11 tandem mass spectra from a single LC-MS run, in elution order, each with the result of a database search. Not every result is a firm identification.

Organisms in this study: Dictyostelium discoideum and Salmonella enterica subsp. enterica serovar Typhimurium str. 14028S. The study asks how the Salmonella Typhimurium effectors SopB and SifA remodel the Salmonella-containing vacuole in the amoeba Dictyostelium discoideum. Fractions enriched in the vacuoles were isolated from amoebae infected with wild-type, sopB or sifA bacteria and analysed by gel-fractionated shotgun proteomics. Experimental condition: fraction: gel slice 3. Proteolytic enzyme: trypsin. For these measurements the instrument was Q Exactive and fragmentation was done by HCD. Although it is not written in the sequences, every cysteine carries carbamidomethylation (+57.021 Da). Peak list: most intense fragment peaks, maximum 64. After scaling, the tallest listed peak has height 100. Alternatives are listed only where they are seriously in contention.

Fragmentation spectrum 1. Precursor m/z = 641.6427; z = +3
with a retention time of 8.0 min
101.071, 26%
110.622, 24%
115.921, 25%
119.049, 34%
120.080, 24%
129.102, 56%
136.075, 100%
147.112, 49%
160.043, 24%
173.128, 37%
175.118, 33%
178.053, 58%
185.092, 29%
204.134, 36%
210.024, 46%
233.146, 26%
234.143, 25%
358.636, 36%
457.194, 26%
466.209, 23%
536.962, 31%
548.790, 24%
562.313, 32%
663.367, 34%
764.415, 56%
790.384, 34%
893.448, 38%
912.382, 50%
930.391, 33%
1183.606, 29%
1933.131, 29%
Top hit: TM[+15.9949]THNDLTVETTTQVSK at M+1
Probability: 0.99
Modified residues: oxidation on M2
Monoisotopic mass: 1920.9099 Da
From protein: Cullin-5 (culE, Q54XF7)
Measured neutral mass: 1921.906 Da (M+1 peak)
Peak labels: 101.071 = imm. Q | 129.102 = y1-18 | 147.112 = y1 | 185.092 = b2-64 | 234.143 = y2 | 358.636 = b6^2 | 457.194 = b8-17^2 | 562.313 = y5 | 663.367 = y6 | 764.415 = y7 | 893.448 = y8 | 912.382 = b8-18 | 930.391 = b8

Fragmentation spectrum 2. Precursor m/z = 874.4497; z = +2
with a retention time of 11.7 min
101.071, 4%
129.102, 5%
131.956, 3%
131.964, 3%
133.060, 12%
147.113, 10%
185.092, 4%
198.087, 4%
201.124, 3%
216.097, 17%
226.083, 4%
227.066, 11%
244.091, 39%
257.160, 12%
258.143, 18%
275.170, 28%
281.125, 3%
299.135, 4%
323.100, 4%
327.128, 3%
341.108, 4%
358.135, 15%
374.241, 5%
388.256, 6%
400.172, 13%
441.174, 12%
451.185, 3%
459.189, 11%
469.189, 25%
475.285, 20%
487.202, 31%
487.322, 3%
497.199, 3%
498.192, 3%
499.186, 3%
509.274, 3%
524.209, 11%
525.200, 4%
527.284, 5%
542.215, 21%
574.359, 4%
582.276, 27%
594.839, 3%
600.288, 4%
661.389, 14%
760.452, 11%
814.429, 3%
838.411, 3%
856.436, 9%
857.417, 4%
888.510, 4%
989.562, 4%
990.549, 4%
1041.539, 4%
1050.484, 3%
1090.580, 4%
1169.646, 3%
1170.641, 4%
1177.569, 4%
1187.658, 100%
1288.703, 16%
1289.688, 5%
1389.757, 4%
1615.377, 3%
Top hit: DQNTTPTTQVSSLNIK at M+1
Probability: 0.99
Modified residues: none
Monoisotopic mass: 1745.8796 Da
From protein: DUF4460 domain-containing protein (DDB_G0277327, Q86K67)
Measured neutral mass: 1746.885 Da (M+1 peak)
Peak labels: 101.071 = imm. Q | 129.102 = y1-18 | 147.113 = y1 | 201.124 = int. SL | 216.097 = a2 | 226.083 = b2-18 | 227.066 = b2-17 | 244.091 = b2 | 341.108 = b3-17 | 358.135 = b3 | 374.241 = y3 | 441.174 = b4-18 | 459.189 = b4 | 487.322 = y4 | 527.284 = int. PTTQV | 542.215 = b5-18 | 574.359 = y5 | 661.389 = y6 | 760.452 = y7 | 888.510 = y8 | 989.562 = y9 | 1169.646 = y11-18 | 1170.641 = y11-17 | 1187.658 = y11 | 1288.703 = y12 | 1389.757 = y13

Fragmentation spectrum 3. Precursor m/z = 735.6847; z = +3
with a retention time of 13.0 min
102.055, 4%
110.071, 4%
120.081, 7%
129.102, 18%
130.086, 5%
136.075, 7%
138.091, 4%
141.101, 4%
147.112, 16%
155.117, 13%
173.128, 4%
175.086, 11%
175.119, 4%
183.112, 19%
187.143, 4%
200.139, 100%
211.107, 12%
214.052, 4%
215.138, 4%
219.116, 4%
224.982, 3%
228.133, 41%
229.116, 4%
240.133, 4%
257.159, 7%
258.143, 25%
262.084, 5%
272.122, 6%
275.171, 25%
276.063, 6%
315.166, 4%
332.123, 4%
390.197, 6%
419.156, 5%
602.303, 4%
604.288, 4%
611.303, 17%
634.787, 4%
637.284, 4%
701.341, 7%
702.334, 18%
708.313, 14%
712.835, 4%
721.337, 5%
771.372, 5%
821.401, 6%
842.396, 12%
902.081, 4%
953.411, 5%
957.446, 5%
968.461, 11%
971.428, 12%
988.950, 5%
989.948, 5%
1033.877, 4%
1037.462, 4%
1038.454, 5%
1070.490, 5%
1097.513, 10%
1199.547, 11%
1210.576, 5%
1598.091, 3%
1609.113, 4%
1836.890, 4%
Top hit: NLSTTM[+15.9949]VEIEVEHTDVDQK at M+1
Probability: 0.99
Modified residues: oxidation on M6
Monoisotopic mass: 2203.0314 Da
From protein: Putative bifunctional amine oxidase DDB_G0291301 (DDB_G0291301, Q54EW2)
Measured neutral mass: 2204.032 Da (M+1 peak)
Peak labels: 102.055 = imm. E | 110.071 = imm. H | 129.102 = y1-18 | 130.086 = y1-17 | 138.091 = y2^2 | 147.112 = y1 | 200.139 = a2 | 211.107 = b2-17 | 228.133 = b2 | 229.116 = int. VE | 257.159 = y2-18 | 258.143 = y2-17 | 275.171 = y2 | 315.166 = b3 | 390.197 = y3 | 604.288 = y5 | 712.835 = y12-17^2 | 721.337 = y12^2 | 842.396 = y7 | 953.411 = y8-18 | 971.428 = y8 | 988.950 = y17^2 | 1070.490 = y9 | 1199.547 = y10

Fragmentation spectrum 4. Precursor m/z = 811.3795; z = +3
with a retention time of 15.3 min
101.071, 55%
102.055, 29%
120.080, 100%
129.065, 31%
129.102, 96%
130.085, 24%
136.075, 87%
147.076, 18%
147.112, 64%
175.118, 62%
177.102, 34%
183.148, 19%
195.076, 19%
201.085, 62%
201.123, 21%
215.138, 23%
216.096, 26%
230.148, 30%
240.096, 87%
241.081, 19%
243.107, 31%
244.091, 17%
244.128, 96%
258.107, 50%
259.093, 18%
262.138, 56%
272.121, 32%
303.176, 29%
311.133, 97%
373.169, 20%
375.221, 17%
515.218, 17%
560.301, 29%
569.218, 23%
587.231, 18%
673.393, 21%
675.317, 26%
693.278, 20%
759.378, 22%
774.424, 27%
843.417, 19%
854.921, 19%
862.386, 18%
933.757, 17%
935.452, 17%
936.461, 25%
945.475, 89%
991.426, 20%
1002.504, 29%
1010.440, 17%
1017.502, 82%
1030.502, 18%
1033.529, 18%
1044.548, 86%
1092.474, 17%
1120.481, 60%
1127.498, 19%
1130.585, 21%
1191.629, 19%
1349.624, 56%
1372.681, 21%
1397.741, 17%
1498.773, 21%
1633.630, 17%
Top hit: EQAEEESQQNQLDQTINAIDK at M+1
Probability: 0.99
Modified residues: none
Monoisotopic mass: 2430.1147 Da
From protein: Eukaryotic translation initiation factor 3 subunit A (eif3A, Q86B20)
Measured neutral mass: 2431.117 Da (M+1 peak)
Peak labels: 101.071 = imm. Q | 102.055 = a1 | 129.102 = y1-18 | 130.085 = y1-17 | 147.112 = y1 | 240.096 = b2-18 | 241.081 = b2-17 | 244.128 = y2-18 | 258.107 = b2 | 262.138 = y2 | 311.133 = b3-18 | 375.221 = y3 | 560.301 = y5 | 569.218 = b5-18 | 587.231 = b5 | 673.393 = y6 | 774.424 = y7 | 1017.502 = y9 | 1130.585 = y10 | 1372.681 = y12

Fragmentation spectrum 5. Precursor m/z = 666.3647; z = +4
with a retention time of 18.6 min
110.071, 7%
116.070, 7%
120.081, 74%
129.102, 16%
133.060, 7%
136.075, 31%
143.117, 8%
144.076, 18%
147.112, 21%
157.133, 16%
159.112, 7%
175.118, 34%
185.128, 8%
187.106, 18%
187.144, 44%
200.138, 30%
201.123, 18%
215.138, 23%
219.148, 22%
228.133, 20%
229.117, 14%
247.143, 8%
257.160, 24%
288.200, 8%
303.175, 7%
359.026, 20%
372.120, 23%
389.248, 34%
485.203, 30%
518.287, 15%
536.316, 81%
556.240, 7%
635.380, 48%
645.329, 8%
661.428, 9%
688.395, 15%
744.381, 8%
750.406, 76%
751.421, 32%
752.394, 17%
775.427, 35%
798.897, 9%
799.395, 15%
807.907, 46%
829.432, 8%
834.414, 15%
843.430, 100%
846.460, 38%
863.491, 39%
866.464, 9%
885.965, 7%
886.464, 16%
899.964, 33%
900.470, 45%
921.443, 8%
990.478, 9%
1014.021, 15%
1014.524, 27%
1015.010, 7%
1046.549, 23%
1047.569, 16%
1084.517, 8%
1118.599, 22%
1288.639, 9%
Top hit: KPIINAGDGVGEHPTQALLDVFTIR at M+1
Probability: 0.90
Modified residues: none
Monoisotopic mass: 2660.4286 Da
From protein: Multifunctional protein pyr1-3 (pyr1-3, P20054)
Measured neutral mass: 2661.430 Da (M+1 peak)
Peak labels: 110.071 = imm. H | 120.081 = imm. F | 157.133 = int. AL-28 | 175.118 = y1 | 185.128 = int. AL | 187.144 = int. TI-28 | 200.138 = int. IN-28 | 201.123 = int. LD-28 | 215.138 = int. TI | 219.148 = int. VF-28 | 228.133 = int. IN | 229.117 = int. LD | 247.143 = int. VF | 288.200 = y2 | 389.248 = y3 | 536.316 = y4 | 635.380 = y5 | 750.406 = y6 | 798.897 = b16-18^2 | 799.395 = b16-17^2 | 807.907 = b16^2 | 834.414 = b17-18^2 | 843.430 = b17^2 | 846.460 = y7-17 | 863.491 = y7 | 866.464 = b9 | 899.964 = b18^2 | 900.470 = b18^2 iso1 | 1014.021 = b20^2 | 1014.524 = b20^2 iso1 | 1288.639 = b13

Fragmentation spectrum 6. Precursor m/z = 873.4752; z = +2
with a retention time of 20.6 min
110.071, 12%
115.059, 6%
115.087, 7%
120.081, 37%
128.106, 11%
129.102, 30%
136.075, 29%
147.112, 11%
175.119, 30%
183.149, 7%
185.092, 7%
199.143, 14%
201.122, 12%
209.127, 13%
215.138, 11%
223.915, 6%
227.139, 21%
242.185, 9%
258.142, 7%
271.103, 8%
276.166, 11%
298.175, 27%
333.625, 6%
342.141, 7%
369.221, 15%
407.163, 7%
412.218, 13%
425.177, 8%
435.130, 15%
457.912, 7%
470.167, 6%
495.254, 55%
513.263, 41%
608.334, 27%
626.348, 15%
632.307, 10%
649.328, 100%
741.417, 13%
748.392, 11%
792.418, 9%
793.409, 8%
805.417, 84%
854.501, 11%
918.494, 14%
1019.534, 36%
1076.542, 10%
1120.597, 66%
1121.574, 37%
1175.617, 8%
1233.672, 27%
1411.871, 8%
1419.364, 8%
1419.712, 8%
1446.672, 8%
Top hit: [+42.0106]-LAANTLTTLGVPFETR
Probability: 0.90
Modified residues: acetylation on the N-terminus
Monoisotopic mass: 1744.9360 Da
From protein: Bifunctional purine synthesis protein purC/E (purC/E, Q54QE4)
Measured neutral mass: 1744.936 Da
Peak labels: 120.081 = imm. F | 128.106 = a1 | 175.119 = y1 | 199.143 = a2 | 209.127 = b2-18 | 215.138 = int. TL | 227.139 = b2 | 276.166 = y2 | 298.175 = b3 | 412.218 = b4 | 495.254 = b5-18 | 513.263 = b5 | 608.334 = b6-18 | 626.348 = b6 | 632.307 = y5-17 | 649.328 = y5 | 748.392 = y6 | 805.417 = y7 | 918.494 = y8 | 1019.534 = y9 | 1120.597 = y10 | 1233.672 = y11

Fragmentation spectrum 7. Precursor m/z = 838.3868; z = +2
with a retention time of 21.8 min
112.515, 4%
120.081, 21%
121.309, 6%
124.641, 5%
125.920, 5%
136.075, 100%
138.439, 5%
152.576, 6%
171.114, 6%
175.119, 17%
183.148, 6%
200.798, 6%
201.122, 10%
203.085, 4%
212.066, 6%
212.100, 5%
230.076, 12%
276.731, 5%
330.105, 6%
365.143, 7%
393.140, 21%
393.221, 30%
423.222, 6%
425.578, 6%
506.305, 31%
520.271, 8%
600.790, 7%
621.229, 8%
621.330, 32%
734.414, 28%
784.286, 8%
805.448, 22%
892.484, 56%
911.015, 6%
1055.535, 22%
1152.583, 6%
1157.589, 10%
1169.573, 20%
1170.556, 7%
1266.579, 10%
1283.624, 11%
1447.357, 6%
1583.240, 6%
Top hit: [+27.9949]-SNYNNYSALDIFAR
Probability: 0.80
Close rivals: S[+27.9949]NYNNYSALDIFAR, 0.05
From protein: Bifunctional purine synthesis protein purC/E (purC/E, Q54QE4)
Measured neutral mass: 1674.759 Da
Peak labels, taking the likeliest candidate: 120.081 = imm. F | 136.075 = imm. Y | 175.119 = y1 | 212.066 = b2-18 | 230.076 = b2 | 365.143 = a3 | 393.140 = b3 | 393.221 = y3 | 506.305 = y4 | 621.229 = b5 | 621.330 = y5 | 734.414 = y6 | 784.286 = b6 | 805.448 = y7 | 892.484 = y8 | 1055.535 = y9 | 1152.583 = y10-17 | 1169.573 = y10 | 1266.579 = y11-17 | 1283.624 = y11

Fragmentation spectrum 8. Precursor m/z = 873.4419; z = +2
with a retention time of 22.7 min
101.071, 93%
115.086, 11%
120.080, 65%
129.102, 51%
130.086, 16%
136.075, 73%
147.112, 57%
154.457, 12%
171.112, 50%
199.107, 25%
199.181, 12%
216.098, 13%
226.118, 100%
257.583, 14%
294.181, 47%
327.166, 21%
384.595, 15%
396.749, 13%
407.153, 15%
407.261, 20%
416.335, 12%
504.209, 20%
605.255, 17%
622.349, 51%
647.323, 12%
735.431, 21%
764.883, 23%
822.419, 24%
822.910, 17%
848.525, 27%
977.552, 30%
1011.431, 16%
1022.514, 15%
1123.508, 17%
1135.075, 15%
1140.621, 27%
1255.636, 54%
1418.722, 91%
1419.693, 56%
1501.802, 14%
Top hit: TPQYDYELLSQLFK at M+1
Probability: 0.99
Modified residues: none
Monoisotopic mass: 1743.8720 Da
From protein: Threonine ammonia-lyase (DDB_G0277245, Q86AP7)
Measured neutral mass: 1744.869 Da (M+1 peak)
Peak labels: 101.071 = imm. Q | 120.080 = imm. F | 129.102 = y1-18 | 130.086 = y1-17 | 136.075 = imm. Y | 147.112 = y1 | 171.112 = a2 | 199.107 = b2 | 216.098 = int. SQ | 226.118 = int. PQ | 294.181 = y2 | 327.166 = b3 | 407.153 = int. QYD | 407.261 = y3 | 504.209 = int. PQYD | 605.255 = b5 | 622.349 = y5 | 735.431 = y6 | 764.883 = y12-18^2 | 822.419 = y13^2 | 848.525 = y7 | 977.552 = y8 | 1123.508 = b9 | 1140.621 = y9 | 1255.636 = y10 | 1418.722 = y11

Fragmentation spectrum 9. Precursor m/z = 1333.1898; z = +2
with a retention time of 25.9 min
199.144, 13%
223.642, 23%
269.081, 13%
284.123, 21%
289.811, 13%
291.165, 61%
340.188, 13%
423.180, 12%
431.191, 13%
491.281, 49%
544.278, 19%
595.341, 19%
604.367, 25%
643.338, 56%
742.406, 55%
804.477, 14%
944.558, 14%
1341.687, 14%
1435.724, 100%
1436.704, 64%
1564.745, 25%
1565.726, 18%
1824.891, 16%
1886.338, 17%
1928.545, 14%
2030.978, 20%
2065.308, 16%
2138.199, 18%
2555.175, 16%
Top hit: unidentified
Measured neutral mass: 2664.365 Da

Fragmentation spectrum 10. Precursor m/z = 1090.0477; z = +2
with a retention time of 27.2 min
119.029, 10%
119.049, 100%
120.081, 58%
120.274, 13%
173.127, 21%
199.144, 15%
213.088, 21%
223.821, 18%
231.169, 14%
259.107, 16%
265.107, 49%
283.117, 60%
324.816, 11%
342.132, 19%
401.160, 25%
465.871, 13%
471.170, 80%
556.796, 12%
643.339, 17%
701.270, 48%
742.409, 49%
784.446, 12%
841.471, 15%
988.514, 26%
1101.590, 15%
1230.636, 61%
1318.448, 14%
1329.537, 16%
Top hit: VVFGPELVM[+15.9949]LEPDEEFTVL
Probability: 0.90
Modified residues: oxidation on M9
Monoisotopic mass: 2178.0806 Da
From protein: Major vault protein beta (mvpB, P54659)
Measured neutral mass: 2178.081 Da
Peak labels: 120.081 = imm. F | 199.144 = b2 | 231.169 = y2 | 471.170 = int. EPDE | 742.409 = b7 | 841.471 = b8 | 988.514 = b9 | 1101.590 = b10 | 1230.636 = b11

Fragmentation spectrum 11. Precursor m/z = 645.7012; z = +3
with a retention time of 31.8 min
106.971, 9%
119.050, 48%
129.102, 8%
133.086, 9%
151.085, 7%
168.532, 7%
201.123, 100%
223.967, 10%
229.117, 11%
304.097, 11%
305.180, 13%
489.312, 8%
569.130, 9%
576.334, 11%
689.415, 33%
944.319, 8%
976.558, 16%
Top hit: DISSAGITIVSSLLSLATGK at M+2
Probability: 0.90
Modified residues: none
Monoisotopic mass: 1932.0779 Da
From protein: Lon protease homolog, mitochondrial 2 (DDB_0217928, Q550C8)
Measured neutral mass: 1934.082 Da (M+2 peak)
Peak labels: 129.102 = y1-18 | 201.123 = a2 | 229.117 = b2 | 305.180 = y3 | 576.334 = y6 | 689.415 = y7 | 976.558 = y10